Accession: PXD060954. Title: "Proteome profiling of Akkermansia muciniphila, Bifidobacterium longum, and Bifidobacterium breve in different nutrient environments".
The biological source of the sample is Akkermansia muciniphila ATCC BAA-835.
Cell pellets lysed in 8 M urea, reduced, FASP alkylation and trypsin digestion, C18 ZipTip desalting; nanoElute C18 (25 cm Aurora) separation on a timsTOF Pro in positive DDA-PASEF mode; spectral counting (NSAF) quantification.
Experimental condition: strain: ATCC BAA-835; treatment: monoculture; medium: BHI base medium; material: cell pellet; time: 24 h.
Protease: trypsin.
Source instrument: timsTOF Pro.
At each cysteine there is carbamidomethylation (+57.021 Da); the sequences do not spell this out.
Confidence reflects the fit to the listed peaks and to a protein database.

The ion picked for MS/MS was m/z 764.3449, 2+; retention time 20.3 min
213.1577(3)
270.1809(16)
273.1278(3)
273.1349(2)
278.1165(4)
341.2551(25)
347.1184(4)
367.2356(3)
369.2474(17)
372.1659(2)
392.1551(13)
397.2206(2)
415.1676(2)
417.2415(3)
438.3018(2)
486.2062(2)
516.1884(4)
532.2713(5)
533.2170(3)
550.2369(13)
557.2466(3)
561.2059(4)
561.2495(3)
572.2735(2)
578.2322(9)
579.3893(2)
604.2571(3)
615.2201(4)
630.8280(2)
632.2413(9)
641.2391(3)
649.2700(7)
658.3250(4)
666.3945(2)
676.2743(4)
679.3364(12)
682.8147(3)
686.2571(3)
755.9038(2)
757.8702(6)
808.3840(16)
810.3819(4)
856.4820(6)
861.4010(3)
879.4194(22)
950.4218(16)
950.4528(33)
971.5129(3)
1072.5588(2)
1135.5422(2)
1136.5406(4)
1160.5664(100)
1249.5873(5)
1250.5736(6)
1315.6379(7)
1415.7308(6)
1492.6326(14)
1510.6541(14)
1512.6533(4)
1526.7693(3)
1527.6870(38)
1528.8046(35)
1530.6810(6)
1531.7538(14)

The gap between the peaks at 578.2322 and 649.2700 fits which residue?
The gap amounts to 71.0378; the matching residue is alanine (A) at residue mass 71.0371.

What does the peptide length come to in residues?
12 residues long.

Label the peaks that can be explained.
| m/z | ion |
|---|---|
| 278.1165 | b2 |
| 372.1659 | internal NWA |
| 392.1551 | b3 |
| 415.1676 | internal NNW |
| 417.2415 | y3 |
| 486.2062 | internal NNWA |
| 532.2713 | y4 |
| 550.2369 | a4 |
| 561.2059 | b4-NH3 |
| 578.2322 | b4 |
| 632.2413 | b5-NH3 |
| 649.2700 | b5 |
| 679.3364 | y5 |
| 682.8147 | y11 2+ |
| 808.3840 | y6 |
| 861.4010 | y7-H2O |
| 879.4194 | y7 |
| 950.4528 | y8 |
| 1136.5406 | y9 |
| 1250.5736 | y10 |
| 1527.6870 | precursor |

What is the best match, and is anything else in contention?
YNNWAAEFDLER
Conf.: 99%
Probably co-isolated: IVGVPLWGNTESTR (2+), giving b2 213.1577, b3 270.1809, b4 369.2474, y10 1160.5664, y13 1415.7308